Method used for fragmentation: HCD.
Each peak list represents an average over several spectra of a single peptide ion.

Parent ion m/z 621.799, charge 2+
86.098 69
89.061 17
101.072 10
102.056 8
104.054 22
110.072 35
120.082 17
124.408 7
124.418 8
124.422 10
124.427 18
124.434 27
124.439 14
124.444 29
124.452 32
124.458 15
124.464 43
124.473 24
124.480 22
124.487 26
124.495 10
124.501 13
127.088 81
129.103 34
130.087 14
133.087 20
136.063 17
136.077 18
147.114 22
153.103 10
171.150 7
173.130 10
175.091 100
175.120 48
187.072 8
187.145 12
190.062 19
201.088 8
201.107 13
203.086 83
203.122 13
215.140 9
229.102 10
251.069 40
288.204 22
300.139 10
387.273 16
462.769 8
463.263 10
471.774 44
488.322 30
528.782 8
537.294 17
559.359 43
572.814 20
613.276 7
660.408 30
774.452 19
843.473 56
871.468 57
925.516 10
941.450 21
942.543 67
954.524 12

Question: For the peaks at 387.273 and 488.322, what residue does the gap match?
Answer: The peaks are 101.049 apart, matching threonine (T) with residue mass 101.048.

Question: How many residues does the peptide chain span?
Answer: Residue count: 11.

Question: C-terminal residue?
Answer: Arginine, symbol R.

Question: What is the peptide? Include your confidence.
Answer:
#1 AMVS[+79.9663]NTATVLR [99%]

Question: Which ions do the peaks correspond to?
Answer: 175.120 y1+ +R; 288.204 y2+ +L; 387.273 y3+ +V; 488.322 y4+ +T; 559.359 y5+ +A; 660.408 y6+ +T; 774.452 y7+ +N; 941.450 y8+ +S[+79.9663]; 203.086 b2+ +AM; 843.473 y8-H3PO4+; 942.543 y9-H3PO4+; 471.774 y9-H3PO4++; 537.294 y10-H3PO4++; 175.091 a2+; 572.814 p-H3PO4++; 86.098 immonium L/I; 104.054 immonium M

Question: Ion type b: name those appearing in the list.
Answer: b2.

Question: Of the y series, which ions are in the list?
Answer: y1, y2, y3, y4, y5, y6, y7 and y8.

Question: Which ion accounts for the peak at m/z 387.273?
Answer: m/z: 387.273 | Ion: y3+ | Description: the last 3 residues (VLR), charge 1+

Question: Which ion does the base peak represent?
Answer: m/z 175.091 is labelled a2+, which refers to the first 2 residues (AM), charge 1+, minus CO.